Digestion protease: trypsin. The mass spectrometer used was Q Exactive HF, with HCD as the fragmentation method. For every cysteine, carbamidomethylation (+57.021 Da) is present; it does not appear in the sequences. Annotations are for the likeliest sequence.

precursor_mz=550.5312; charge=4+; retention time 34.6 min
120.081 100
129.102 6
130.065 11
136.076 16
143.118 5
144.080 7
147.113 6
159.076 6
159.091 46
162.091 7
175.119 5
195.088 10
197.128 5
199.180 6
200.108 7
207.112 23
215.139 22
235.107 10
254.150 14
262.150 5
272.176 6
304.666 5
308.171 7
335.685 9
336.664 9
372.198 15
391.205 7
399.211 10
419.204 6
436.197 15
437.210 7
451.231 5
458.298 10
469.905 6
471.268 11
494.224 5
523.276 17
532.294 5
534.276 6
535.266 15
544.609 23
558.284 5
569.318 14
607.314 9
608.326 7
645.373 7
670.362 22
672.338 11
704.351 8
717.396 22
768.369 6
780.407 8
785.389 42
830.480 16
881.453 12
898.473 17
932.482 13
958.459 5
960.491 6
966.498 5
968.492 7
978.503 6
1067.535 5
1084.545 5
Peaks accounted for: y1+ at 175.12 | y2+ at 262.15 | y3+ at 399.21 | y3++ at 200.11 | y5+ at 569.32 | y6+ at 670.36 | y6++ at 335.69 | y7+ at 785.39 | y8+ at 898.47 | y9+ at 1084.55 | y17++ at 932.48 | b2+ at 235.11 | b11++ at 558.28 | y7-NH3+ at 768.37 | y8-NH3+ at 881.45 | y9-NH3+ at 1067.54 | b18-H2O++ at 960.49 | a2+ at 207.11 | internal-TG at 159.08 | internal-GIH at 308.17 | imm F at 120.08 | imm W at 159.09
Candidates, best first:
  FSTGGNNRPAIWIDTGIHSR (99%)
Modified residues: none | Intensity explained: 49% | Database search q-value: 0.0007
Probable second peptide in the scan: ELGHILWEHVGM[Oxidation]GR (3+, m/z 550.61): y4+ at 436.20 | b4+ at 437.21 | y5+ at 535.27 | b8+ at 978.50